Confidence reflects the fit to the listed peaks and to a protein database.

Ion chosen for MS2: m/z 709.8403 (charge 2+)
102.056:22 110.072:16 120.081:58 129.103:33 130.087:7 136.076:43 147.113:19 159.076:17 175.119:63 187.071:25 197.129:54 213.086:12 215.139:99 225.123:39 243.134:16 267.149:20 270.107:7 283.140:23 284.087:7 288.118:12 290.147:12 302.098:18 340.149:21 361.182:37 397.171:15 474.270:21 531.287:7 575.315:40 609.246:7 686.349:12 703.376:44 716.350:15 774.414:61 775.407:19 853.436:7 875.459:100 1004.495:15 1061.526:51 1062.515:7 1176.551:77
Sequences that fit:
  ELDGETAQTIADR (confidence 99%)
Precursor mass error: -1.7 ppm
Cleavages seen: 11 of 12
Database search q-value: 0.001
Measured neutral mass: 1417.666 Da
Stretches of unproven order: E1-L2
Peak identities: 102.06 = a1 | 159.08 = internal GE-28 | 175.12 = y1 | 187.07 = internal GE | 215.14 = a2 | 225.12 = b2-18 | 243.13 = b2 | 270.11 = internal GET-18 | 284.09 = internal DGE-18 | 288.12 = internal GET | 290.15 = y2 | 302.10 = internal DGE | 340.15 = b3-18 | 361.18 = y3 | 397.17 = b4-18 | 474.27 = y4 | 575.32 = y5 | 686.35 = y6-17 | 703.38 = y6 | 774.41 = y7 | 875.46 = y8 | 1004.50 = y9 | 1061.53 = y10 | 1176.55 = y11

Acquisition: Enzyme used for proteolysis: trypsin. Instrument: Q Exactive HF.